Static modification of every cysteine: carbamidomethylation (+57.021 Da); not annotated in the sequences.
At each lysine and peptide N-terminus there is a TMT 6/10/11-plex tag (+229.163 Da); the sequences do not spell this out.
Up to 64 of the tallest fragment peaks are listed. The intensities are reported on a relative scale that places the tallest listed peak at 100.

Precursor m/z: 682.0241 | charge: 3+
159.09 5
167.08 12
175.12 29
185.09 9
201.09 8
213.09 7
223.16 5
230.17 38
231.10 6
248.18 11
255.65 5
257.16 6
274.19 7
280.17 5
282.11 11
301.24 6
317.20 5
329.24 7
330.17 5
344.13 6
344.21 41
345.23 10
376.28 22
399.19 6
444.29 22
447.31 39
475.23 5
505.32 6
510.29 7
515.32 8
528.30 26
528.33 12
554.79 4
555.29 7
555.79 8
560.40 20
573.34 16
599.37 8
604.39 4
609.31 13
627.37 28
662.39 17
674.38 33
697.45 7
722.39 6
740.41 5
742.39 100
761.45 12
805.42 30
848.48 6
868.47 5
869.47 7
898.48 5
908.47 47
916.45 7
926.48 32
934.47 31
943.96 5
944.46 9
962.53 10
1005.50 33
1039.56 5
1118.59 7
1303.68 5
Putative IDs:
1) NPSVDPSLAEMTEVAVR (confidence 99%)
Elemental formula: C84[13C]4H147N22[15N]O30S | Mass error: -0.2 ppm | Share of listed intensity explained: 67% | Cleavages seen: 14 of 16 | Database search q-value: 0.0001 | Neutral mass: 2043.050 Da | Stretches of unproven order: P2-S3, P6-S7
Ions assigned:
| m/z | ion |
|---|---|
| 742.39 | b5 |
| 908.47 | b7-H2O |
| 344.21 | b1 |
| 230.17 | whole tag |
| 1005.50 | y9 |
| 674.38 | y6 |
| 926.48 | b7 |
| 934.47 | y8 |
| 805.42 | y7 |
| 175.12 | y1 |
| 627.37 | b4 |
| 528.30 | b3 |
| 444.29 | y4 |
| 573.34 | y5 |
| 167.08 | internal PS-H2O |
| 345.23 | y3 |
| 185.09 | internal PS |
| 599.37 | a4 |
| 201.09 | internal AE |
| 510.29 | b3-H2O |
| 916.45 | y8-H2O |
| 1118.59 | y10 |
| 274.19 | y2 |
| 213.09 | internal DP |
| 231.10 | internal TE |
| 399.19 | internal PSVD |
| 257.16 | y2-NH3 |
| 330.17 | internal TEV |
| 898.48 | a7 |
| 1039.56 | b8 |

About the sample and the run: The specimen is from Mus musculus. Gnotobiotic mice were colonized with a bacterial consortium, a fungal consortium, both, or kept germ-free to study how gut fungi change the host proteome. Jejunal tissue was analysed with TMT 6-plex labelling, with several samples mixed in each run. Sample conditions: material: jejunal tissue. Digestion of the proteins employed trypsin. MS/MS on Orbitrap Fusion Lumos, fragmentation by HCD.